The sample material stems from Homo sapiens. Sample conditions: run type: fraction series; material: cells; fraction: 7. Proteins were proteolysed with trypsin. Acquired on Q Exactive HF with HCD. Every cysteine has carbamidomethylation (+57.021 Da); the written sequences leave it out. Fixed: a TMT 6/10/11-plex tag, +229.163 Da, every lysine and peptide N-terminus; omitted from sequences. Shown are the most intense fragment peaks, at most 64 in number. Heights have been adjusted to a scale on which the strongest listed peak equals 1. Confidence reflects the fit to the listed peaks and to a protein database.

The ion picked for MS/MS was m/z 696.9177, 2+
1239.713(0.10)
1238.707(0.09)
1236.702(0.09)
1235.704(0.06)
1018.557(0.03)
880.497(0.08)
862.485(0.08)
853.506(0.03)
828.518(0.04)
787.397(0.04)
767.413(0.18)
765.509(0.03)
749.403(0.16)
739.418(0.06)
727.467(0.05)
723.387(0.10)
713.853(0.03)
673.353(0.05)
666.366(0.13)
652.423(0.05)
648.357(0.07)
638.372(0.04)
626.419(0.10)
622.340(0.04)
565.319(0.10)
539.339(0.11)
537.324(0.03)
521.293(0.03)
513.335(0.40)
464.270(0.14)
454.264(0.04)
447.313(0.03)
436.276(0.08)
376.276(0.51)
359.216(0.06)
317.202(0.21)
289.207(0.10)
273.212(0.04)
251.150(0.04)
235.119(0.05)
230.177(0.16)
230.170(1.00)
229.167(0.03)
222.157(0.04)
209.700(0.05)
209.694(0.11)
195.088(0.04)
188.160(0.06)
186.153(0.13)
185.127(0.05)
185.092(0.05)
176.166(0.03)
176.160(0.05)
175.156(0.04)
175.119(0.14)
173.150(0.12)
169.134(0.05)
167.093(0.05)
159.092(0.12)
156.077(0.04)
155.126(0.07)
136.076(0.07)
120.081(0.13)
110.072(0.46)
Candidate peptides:
1. SFTTTIHK, 99%
Modifications: only the fixed ones | Formula: C58[13C]8H107N13[15N]2O17 | Calculated monoisotopic mass: 1391.8178 Da | Cleavages seen: 7 of 7 | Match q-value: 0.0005 | Protein match: Mitotic spindle assembly checkpoint protein MAD2A (MAD2L1, Q13257) | Neutral mass: 1391.821 Da | Stretches of unproven order: none
Peak labels:
H immonium 110.072
F immonium 120.081
intact tag 230.170
int IH 251.150
a1 289.207
b1 317.202
y1 376.276
a2 436.276
b2 464.270
y2 513.335
a3 537.324
b3 565.319
y3 626.419
a4 638.372
b4-H2O 648.357
b4 666.366
y4 727.467
a5 739.418
b5-H2O 749.403
b5 767.413
y5 828.518
b6-H2O 862.485
b6 880.497